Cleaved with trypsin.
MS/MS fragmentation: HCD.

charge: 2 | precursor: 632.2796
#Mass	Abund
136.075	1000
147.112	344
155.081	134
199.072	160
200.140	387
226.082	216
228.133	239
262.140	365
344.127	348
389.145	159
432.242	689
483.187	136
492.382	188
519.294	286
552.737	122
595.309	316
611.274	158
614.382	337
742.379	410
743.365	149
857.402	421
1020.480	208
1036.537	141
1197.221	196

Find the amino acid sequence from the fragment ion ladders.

A precursor at m/z 632.2796 with charge 2+ means a neutral mass of 1262.545 Da.

y series (read from the C-terminus; start 19.018, water plus a proton):
y1 147.112: +128.094 = K
y2 262.140: +115.028 = D
y4 432.242: +170.102 = a gap that may be A + V, or G + L/I (this step gives no order)
y5 595.309: +163.067 = Y
y6 742.379: +147.070 = F
y7 857.402: +115.023 = D
y8 1020.480: +163.078 = Y
Last y ion to whole peptide (MH+): 243.07 = a gap that may be D + Q, or E + N (this step gives no order)

Putting the steps together: (243.07 Da)YDFY(170.102 Da)DK. This is not a full sequence.

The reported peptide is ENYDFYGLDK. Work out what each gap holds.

Gap 243.07 -> EN (243.086)
Gap 170.102 -> GL (170.106)
The whole peptide comes to 1262.546 Da, against 1262.545 measured.

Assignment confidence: very high
Annotated peaks: 147.112 y1, 262.140 y2, 432.242 y4, 595.309 y5, 742.379 y6, 857.402 y7, 1020.480 y8, 226.082 b2-18, 389.145 b3-18, 483.187 DFYG internal, 136.075 Y immonium